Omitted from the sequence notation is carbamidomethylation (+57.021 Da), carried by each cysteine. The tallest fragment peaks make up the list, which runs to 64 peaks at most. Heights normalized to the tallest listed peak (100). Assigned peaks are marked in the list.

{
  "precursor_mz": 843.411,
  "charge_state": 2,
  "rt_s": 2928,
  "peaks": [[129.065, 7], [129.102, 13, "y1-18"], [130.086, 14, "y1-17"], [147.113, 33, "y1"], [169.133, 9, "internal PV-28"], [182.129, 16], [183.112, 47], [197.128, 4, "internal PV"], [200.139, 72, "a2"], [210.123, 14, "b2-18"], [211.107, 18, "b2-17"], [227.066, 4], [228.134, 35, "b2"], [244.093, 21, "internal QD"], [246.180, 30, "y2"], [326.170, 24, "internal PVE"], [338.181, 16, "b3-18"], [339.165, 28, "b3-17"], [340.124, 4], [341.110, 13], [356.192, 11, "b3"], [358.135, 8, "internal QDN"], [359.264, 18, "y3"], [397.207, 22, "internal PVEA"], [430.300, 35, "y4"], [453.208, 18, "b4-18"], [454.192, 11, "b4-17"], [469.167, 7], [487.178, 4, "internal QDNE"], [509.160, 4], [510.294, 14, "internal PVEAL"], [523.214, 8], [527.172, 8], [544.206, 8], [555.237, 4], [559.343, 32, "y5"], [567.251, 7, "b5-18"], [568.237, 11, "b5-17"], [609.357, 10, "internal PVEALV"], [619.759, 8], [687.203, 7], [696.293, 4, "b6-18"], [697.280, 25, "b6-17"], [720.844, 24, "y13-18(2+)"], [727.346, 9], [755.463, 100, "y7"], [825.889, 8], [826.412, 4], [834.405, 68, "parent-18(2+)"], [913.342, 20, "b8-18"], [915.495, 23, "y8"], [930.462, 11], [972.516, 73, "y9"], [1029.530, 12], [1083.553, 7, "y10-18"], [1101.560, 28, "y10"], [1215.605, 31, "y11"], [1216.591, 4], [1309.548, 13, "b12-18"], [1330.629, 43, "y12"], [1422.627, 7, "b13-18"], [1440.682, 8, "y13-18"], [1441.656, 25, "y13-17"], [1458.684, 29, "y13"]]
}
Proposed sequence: QVQDNEGCPVEALVK, probability 99%
Bonds covered: 12 of 14 | Protein's organism: Homo sapiens | Observed mass: 1684.807 Da

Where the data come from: Source organism: Homo sapiens. Experimental condition: strain: HCA2-hTert; material: primary fibroblasts; genotype: wild type; treatment: heavy SILAC labeling (13C6 Arg, 13C6 Lys); time: 4 days of labeling; medium: SILAC MEM with 15% dialyzed FBS; setting: confluent quiescent culture; fraction: 2. Fragmentation was carried out by HCD.